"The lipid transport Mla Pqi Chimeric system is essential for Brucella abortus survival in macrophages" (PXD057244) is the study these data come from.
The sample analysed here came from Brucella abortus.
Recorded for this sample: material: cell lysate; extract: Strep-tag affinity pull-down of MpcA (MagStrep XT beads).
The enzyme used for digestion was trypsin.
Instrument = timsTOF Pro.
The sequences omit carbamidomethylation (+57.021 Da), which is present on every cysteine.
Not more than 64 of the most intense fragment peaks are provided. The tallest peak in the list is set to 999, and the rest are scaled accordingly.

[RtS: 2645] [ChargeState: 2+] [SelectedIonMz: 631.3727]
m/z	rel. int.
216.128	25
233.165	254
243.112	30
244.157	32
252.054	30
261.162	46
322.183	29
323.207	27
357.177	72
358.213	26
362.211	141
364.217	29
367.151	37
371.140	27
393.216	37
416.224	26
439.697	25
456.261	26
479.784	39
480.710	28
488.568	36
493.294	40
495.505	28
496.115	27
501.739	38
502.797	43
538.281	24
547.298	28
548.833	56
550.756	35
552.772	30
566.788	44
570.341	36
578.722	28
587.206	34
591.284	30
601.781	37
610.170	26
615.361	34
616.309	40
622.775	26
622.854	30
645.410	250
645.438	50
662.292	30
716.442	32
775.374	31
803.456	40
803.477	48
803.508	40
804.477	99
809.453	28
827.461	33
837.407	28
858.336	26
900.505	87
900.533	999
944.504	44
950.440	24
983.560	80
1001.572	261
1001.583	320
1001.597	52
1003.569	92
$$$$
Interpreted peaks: 322.183 y2 +FR, 645.410 y5 +PLL, 323.207 y5++, 716.442 y6 +A, 803.477 y7 +S, 900.533 y8 +P, 1001.583 y9 +T, 261.162 b2 +FI, 362.211 b3 +T, 827.461 b8, 983.560 y9-H2O, 548.833 y10-H2O++, 809.453 b8-H2O, 233.165 a2, 622.854 precursor-NH3++, 357.177 internal TPSA
Sequence: FITPSAPLLFR
Chance of being right: 99%
Formula: C62H96N14O14; Precursor error: +6.2 ppm; Intensity explained: 55%; Backbone bonds with an ion: 7 of 10; Source protein: FAS1-like dehydratase domain-containing protein (BruAb2_0162, Q579S8); Order taken from the database: F1-I2, P7-L8, F10-R11